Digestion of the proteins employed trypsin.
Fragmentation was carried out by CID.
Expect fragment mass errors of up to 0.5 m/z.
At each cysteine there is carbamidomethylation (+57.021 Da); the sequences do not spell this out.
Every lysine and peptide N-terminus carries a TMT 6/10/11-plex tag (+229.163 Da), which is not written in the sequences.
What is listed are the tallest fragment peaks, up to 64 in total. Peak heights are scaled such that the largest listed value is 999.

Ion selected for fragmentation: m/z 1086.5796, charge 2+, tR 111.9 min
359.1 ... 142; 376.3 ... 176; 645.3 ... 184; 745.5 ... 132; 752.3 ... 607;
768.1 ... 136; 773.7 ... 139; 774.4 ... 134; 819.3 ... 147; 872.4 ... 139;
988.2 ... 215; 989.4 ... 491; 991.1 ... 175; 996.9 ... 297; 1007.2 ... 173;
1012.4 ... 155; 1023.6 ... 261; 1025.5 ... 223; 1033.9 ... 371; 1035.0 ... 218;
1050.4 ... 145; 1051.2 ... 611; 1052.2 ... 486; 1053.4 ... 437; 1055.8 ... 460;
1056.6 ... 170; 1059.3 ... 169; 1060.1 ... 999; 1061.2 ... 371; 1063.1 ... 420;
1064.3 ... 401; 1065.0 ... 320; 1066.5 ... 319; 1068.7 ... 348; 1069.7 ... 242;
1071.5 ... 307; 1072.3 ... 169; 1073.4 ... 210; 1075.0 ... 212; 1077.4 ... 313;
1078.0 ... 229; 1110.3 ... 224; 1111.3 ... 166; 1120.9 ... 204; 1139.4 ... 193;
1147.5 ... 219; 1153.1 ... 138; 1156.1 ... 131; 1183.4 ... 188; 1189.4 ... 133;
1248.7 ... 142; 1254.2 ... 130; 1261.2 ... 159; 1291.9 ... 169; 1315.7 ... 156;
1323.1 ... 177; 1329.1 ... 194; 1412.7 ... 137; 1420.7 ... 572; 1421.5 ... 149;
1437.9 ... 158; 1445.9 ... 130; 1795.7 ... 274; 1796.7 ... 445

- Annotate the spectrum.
  376.3 [y1+ +K], 745.5 [y4+ +QQL], 989.4 [y6+ +PF], 1147.5 [y8+ +GT], 1420.7 [y10+ +SW], 1795.7 [y13+ +PYD], 752.3 [b4+], 1025.5 [b6+ +SW], 1183.4 [b8+ +GT], 1796.7 [b13+], 359.1 [y1-NH3+], 1073.4 [y7-NH3+], 1315.7 [y9-H2O+], 1007.2 [b6-H2O+], 1077.4 [parent-H2O++], 1421.5 [y10+ 13C]

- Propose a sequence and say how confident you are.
  1) FPYDSWGTPFQQLK: 99%